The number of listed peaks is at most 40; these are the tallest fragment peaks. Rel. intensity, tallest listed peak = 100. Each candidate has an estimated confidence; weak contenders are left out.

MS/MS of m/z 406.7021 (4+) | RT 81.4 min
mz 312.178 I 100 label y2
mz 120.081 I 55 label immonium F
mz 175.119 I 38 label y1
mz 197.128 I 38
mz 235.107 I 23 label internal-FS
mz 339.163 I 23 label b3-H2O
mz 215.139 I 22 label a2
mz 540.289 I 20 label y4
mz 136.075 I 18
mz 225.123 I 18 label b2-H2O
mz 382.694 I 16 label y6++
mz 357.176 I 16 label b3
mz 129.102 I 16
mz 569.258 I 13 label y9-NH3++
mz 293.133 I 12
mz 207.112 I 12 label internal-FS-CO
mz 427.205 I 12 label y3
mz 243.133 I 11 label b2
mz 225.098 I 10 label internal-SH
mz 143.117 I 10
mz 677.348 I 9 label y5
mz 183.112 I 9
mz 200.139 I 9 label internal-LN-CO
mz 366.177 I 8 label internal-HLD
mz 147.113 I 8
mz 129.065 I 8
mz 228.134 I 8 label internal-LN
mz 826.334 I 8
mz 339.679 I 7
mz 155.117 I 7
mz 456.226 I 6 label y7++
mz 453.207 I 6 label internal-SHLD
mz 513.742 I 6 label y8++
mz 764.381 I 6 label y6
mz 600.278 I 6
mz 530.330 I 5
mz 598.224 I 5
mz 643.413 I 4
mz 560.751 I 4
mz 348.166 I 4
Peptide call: ELNLQDFSHLDHR
Chance of being right: 0.99
Chemical formula: C70H106N22O23
Calculated mass: 1622.7801 Da
Matched intensity: 73%
Bond coverage: 10 of 12
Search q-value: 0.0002
Source protein: F-actin-uncapping protein LRRC16A (CARMIL1, Q5VZK9)
Position in protein: 193-205

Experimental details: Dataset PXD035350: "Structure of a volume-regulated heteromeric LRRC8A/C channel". The study covers Homo sapiens and Mus musculus. Proteins were cut into peptides with trypsin. Mass spectrometer used: Orbitrap Exploris 480.